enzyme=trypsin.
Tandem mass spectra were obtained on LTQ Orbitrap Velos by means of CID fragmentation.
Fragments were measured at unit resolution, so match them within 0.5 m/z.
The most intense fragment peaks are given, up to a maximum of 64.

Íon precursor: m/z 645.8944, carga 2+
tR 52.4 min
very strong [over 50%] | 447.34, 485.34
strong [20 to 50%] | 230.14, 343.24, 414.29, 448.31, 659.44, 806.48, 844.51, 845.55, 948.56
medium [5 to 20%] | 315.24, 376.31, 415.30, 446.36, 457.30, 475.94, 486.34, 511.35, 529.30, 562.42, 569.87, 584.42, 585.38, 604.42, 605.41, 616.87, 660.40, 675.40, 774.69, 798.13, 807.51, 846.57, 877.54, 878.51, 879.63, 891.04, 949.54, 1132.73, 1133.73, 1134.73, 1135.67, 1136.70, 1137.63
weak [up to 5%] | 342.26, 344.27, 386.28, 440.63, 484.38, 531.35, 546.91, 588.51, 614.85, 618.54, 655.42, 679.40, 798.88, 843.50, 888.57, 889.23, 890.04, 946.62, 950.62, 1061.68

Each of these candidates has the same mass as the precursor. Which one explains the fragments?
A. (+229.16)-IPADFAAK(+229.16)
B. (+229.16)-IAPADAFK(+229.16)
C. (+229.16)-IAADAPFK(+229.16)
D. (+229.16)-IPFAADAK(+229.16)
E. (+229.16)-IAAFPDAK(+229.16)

(+229.16)-IAAFPDAK(+229.16), option E. The counts of b and y ions that match are 7 for A, 6 for B, 7 for C, 7 for D and 11 for E.

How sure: almost certain, 99%
Matched peaks:
315.24,a1
343.24,b1
376.31,y1
386.28,a2
414.29,b2
415.30,b2 isotope
447.34,y2
448.31,y2 isotope
457.30,a3
485.34,b3
486.34,b3 isotope
562.42,y3
604.42,a4
659.44,y4
660.40,y4 isotope
806.48,y5
807.51,y5 isotope
844.51,b6
845.55,b6 isotope
877.54,y6
878.51,y6 isotope
948.56,y7
949.54,y7 isotope